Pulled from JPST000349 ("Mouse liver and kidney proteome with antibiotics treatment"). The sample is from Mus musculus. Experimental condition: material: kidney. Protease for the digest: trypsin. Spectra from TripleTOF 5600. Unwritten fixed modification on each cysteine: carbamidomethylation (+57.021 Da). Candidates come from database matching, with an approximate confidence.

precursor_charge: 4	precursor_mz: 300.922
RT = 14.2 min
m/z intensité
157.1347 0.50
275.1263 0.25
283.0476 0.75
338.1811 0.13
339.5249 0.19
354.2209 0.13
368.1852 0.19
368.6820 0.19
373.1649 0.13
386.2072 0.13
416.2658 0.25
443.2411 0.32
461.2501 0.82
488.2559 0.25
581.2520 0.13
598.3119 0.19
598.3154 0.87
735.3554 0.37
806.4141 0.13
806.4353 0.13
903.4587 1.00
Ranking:
1. LALPAHHNATR [high]
Modified residues: none; Theoretical neutral mass: 1199.6523 Da; Share of listed intensity explained: 56%; Bond coverage: 6 of 10; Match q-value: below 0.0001; Measured neutral mass: 1199.659 Da; Stretches of unproven order: L1-A2, N8-R11
What each peak is: y8 903.4587; y4 461.2501; a2 157.1347; y6 735.3554; y4-H2O 443.2411; int. HH 275.1263; y5 598.3119; y9+++ 339.5249; y6++ 368.1852; y7 806.4141